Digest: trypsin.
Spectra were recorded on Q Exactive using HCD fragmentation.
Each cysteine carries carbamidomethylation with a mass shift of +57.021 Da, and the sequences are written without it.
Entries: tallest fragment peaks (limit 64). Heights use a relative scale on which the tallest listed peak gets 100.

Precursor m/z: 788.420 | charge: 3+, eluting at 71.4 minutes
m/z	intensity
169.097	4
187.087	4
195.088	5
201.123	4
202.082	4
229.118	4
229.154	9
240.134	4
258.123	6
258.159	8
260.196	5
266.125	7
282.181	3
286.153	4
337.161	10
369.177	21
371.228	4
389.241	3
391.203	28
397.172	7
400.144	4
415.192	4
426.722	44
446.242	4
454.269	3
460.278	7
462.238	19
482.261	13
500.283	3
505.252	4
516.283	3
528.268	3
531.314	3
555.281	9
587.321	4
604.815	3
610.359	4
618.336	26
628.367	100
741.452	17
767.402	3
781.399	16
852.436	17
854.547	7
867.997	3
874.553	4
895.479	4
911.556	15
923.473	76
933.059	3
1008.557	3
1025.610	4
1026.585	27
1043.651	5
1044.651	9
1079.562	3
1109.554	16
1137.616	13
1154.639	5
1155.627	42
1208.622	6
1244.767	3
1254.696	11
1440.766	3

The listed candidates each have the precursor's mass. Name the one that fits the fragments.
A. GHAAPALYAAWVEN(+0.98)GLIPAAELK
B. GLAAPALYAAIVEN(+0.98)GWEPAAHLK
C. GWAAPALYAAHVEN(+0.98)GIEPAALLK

Option: A; peptide: GHAAPALYAAWVEN(+0.98)GLIPAAELK. Matches among the b and y ions: 27 for A, 1 for B and 13 for C.

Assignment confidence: 0.99
Peak annotations: 260.196 (y2), 389.241 (y3), 460.278 (y4), 531.314 (y5), 628.367 (y6), 741.452 (y7), 371.228 (y7^2), 911.556 (y9), 1026.585 (y10), 1155.627 (y11), 1254.696 (y12), 1440.766 (y13), 195.088 (b2), 266.125 (b3), 337.161 (b4), 505.252 (b6), 618.336 (b7), 781.399 (b8), 391.203 (b8^2), 852.436 (b9), 426.722 (b9^2), 923.473 (b10), 462.238 (b10^2), 1109.554 (b11), 555.281 (b11^2), 1208.622 (b12), 604.815 (b12^2), 610.359 (y6-H2O), 1137.616 (y11-H2O), 895.479 (a10), 169.097 (int. AP), 201.123 (int. VE-CO), 229.118 (int. VE), 240.134 (int. AAP), 258.123 (int. AW), 258.159 (int. WV-CO), 282.181 (int. PAL), 286.153 (int. WV), 369.177 (int. PAAE), 482.261 (int. PAAEL), 516.283 (int. PALYA), 587.321 (int. PALYAA)